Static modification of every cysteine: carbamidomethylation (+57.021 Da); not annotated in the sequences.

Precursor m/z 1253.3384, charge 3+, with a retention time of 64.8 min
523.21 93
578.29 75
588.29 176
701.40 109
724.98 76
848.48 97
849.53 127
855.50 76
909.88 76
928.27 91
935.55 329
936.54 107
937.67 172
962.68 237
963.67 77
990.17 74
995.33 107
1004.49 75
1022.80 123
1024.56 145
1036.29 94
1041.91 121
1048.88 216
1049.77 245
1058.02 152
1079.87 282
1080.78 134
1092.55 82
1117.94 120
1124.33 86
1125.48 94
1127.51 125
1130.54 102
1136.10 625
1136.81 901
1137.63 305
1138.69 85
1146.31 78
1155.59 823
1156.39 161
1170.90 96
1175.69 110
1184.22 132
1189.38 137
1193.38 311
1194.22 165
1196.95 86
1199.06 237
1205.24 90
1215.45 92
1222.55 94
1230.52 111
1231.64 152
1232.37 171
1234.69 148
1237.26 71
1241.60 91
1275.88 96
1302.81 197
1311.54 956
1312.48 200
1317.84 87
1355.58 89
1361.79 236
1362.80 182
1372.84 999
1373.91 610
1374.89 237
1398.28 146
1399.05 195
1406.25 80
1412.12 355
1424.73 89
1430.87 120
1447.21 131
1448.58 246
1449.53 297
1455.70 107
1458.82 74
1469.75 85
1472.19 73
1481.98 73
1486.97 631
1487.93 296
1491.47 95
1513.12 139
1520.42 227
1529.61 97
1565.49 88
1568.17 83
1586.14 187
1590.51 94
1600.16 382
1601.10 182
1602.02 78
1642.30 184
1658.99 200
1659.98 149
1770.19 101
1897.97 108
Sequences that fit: none found
Measured neutral mass: 3756.993 Da

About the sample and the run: The specimen is from Bacillus subtilis subsp. subtilis str. 168. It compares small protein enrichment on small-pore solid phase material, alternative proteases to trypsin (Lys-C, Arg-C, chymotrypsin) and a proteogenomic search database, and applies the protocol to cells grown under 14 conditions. The sample: strain: 168 trp+; material: cells (intracellular proteins); extract: Lys-C digest; method: LTQ Orbitrap Elite, CID. The protein sample was treated with trypsin for digestion. Fragmentation was carried out by CID. Fragment m/z values are accurate only to about 0.5.